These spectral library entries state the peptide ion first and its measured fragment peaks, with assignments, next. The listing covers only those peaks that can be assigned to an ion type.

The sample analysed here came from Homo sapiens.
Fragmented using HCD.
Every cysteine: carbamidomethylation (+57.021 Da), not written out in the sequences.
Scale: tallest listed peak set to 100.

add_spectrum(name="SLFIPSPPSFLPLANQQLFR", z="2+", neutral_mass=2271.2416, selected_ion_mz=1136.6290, peak_list={120.081: (46, "Imm-F"), 157.097: (8, "internal PS-28"), 167.082: (9, "internal PS-18"), 173.128: (29, "a2"), 175.119: (8, "y1"), 185.092: (9, "internal PS"), 201.123: (48, "b2"), 233.165: (14, "internal LF-28"), 261.159: (8, "internal LF"), 282.144: (10, "internal PSP"), 298.176: (6, "internal IPS"), 314.149: (7, "internal PSF-18"), 332.161: (7, "internal PSF"), 348.191: (83, "b3"), 429.212: (9, "internal PPSF"), 435.270: (3, "y3"), 445.244: (11, "internal FIPS"), 542.296: (26, "internal PPSFL"), 563.331: (3, "y4"), 691.390: (4, "y5"), 765.926: (4, "y13^2+"), 805.431: (6, "y6"), 814.450: (77, "y14^2+"), 876.470: (7, "y7"), 989.553: (4, "y8"), 1069.584: (5, "y9-17"), 1086.605: (86, "y9"), 1199.685: (15, "y10"), 1346.753: (9, "y11"), 1433.795: (11, "y12"), 1530.840: (23, "y13"), 1627.895: (38, "y14"), 1714.925: (11, "y15"), 1793.954: (3, "y16-18"), 1811.976: (100, "y16")})
Match confidence: confident, 99%

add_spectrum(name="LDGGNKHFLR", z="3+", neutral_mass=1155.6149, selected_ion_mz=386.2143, peak_list={110.072: (13, "Imm-H"), 120.081: (5, "Imm-F"), 158.093: (4, "y1-17"), 173.056: (7, "internal DG"), 175.120: (64, "y1"), 201.124: (18, "a2"), 229.119: (11, "b2"), 230.079: (5, "internal DGG"), 243.145: (4, "internal NK"), 285.135: (6, "internal HF"), 286.670: (12, "y4^2+"), 288.204: (18, "y2"), 310.177: (4, "y8^3+"), 344.120: (6, "internal DGGN"), 350.717: (6, "y5^2+"), 407.738: (6, "y6^2+"), 435.273: (59, "y3"), 456.249: (19, "y8-17^2+"), 464.761: (79, "y8^2+"), 513.271: (20, "y9-18^2+"), 513.765: (35, "y9-17^2+"), 522.275: (83, "y9^2+"), 555.308: (5, "y4-17"), 572.333: (100, "y4"), 700.430: (16, "y5")})
Match confidence: confident, 99%

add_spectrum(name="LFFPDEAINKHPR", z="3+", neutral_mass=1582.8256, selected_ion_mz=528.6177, peak_list={120.081: (34, "Imm-F"), 175.120: (1, "y1"), 213.087: (2, "internal PD"), 233.165: (57, "a2"), 245.128: (2, "internal FP"), 261.161: (45, "b2"), 267.150: (6, "internal FF-28"), 272.172: (11, "y2"), 295.146: (1, "internal FF"), 342.131: (1, "internal PDE"), 392.876: (5, "y10^3+"), 408.229: (5, "b3"), 409.231: (11, "y3"), 413.166: (2, "internal PDEA"), 441.899: (17, "y11^3+"), 482.769: (5, "y8^2+"), 526.251: (2, "internal PDEAI"), 540.284: (8, "y9^2+"), 588.811: (87, "y10^2+"), 651.371: (7, "y5"), 662.346: (100, "y11^2+"), 735.881: (20, "y12^2+"), 764.457: (4, "y6"), 1079.557: (2, "y9")})
Match confidence: confident, 99%

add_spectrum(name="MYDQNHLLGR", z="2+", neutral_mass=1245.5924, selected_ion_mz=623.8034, peak_list={86.097: (61, "Imm-L/I"), 101.072: (7, "Imm-Q"), 104.053: (68, "Imm-M"), 110.072: (28, "Imm-H"), 112.087: (8, "Imm-R-17"), 136.076: (44, "Imm-Y"), 175.119: (41, "y1"), 232.141: (47, "y2"), 251.151: (7, "internal HL"), 267.116: (100, "a2"), 295.110: (20, "b2"), 345.224: (49, "y3"), 410.139: (17, "b3"), 410.727: (20, "y7-17^2+"), 458.310: (35, "y4"), 476.750: (42, "y8^2+"), 549.774: (8, "y9-17^2+"), 558.281: (31, "y9^2+"), 558.779: (32, "y9^2+ isotope"), 595.367: (31, "y5"), 614.794: (18, "precursor-18^2+"), 615.291: (31, "precursor-17^2+"), 709.409: (47, "y6"), 820.442: (10, "y7-17"), 837.467: (26, "y7"), 902.383: (6, "b7"), 935.472: (7, "y8-17"), 952.496: (75, "y8"), 1115.547: (22, "y9")})
Match confidence: confident, 99%